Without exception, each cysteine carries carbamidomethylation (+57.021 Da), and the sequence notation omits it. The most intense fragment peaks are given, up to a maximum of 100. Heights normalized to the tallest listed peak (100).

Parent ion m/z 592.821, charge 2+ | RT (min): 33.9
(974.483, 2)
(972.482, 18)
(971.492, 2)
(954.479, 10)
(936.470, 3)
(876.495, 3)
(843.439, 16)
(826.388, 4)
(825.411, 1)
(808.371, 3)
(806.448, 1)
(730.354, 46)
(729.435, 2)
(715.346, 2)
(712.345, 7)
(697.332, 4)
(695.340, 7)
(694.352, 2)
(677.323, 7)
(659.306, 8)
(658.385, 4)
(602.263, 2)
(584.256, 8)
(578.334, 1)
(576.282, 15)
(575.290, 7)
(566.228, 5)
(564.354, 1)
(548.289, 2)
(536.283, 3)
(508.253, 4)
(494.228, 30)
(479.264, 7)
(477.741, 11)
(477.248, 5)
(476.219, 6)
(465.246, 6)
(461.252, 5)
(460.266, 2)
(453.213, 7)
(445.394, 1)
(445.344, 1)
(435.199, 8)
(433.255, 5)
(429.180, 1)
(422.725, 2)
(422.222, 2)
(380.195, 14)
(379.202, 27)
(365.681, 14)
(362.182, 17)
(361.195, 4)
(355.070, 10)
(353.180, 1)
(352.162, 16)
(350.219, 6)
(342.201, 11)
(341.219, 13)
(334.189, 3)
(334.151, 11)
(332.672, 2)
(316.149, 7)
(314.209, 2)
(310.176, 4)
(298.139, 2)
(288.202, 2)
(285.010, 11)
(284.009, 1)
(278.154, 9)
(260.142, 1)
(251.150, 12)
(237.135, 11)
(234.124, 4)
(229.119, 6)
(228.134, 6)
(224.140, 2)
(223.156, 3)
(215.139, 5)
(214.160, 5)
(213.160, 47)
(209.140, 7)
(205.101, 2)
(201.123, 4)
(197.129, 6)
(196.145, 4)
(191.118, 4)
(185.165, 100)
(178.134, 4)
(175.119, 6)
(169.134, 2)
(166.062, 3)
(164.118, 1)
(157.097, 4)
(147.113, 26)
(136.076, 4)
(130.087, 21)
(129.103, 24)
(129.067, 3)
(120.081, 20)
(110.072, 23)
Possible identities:
1) LVQ[Deamidated]IHVDTMK (almost certain, 99%)
Molecular formula: C52H89N13O16S; Calculated monoisotopic mass: 1183.6271 Da; Explained intensity: 67%; From protein: Deoxynucleoside triphosphate triphosphohydrolase SAMHD1 (SAMHD1, Q9Y3Z3); Position in protein: 107-116; Measured neutral mass: 1183.627 Da; Order not shown by the fragments: H5-V6
Peak identities:
- immonium H, 110.07
- y1-H2O, 129.10
- y1-NH3, 130.09
- y1, 147.11
- a2, 185.17
- int(VQ[Deamidated]-CO), 201.12
- int(HV-CO), 209.14
- b2, 213.16
- int(IH-CO), 223.16
- int(VQ[Deamidated]), 229.12
- int(HV), 237.14
- int(IH), 251.15
- y2-H2O, 260.14
- y2, 278.15
- int(VDT-H2O), 298.14
- a3, 314.21
- int(VDT), 316.15
- b3, 342.20
- int(IHV), 350.22
- int(HVD), 352.16
- y3-H2O, 361.20
- y6++, 365.68
- y3, 379.20
- int(Q[Deamidated]IH), 380.20
- y7++, 422.22
- y7++ M+1, 422.73
- int(HVDT), 453.21
- int(IHVD), 465.25
- y4-H2O, 476.22
- y8-H2O++, 477.74
- int(VQ[Deamidated]IH), 479.26
- y4, 494.23
- y9++, 536.28
- y5-H2O, 575.29
- y6-H2O, 712.35
- y6, 730.35
- b7, 806.45
- y7, 843.44
- y8-H2O, 954.48
- y8, 972.48

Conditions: Sample species: Homo sapiens. The proteins were cleaved with trypsin. How were the ions fragmented? By HCD.